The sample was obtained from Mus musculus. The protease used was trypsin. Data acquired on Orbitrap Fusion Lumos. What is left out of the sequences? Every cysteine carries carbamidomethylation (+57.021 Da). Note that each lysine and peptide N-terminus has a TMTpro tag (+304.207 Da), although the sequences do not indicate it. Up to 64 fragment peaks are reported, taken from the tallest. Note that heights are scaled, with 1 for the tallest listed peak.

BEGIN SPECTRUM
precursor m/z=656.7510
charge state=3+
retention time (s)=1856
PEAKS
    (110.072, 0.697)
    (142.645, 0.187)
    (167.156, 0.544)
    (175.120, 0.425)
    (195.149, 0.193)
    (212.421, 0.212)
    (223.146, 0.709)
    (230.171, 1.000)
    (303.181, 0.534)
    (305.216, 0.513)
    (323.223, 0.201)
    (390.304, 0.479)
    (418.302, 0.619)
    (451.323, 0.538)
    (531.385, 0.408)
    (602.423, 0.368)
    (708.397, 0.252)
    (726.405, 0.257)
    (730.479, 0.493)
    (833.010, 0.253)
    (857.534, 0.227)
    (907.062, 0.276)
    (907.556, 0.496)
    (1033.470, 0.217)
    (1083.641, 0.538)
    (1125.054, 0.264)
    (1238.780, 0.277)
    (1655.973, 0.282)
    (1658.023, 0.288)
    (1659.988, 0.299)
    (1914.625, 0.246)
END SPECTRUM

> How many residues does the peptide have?
Number of residues: 9.

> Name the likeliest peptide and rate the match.
LLAQPEKEK, 99%

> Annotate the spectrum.
451.323 y1
418.302 b1
531.385 b2
602.423 b3
730.479 b4
390.304 a1
305.216 tag ion

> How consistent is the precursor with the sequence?
Calculated m/z 656.7485 implies an error of +3.8 ppm.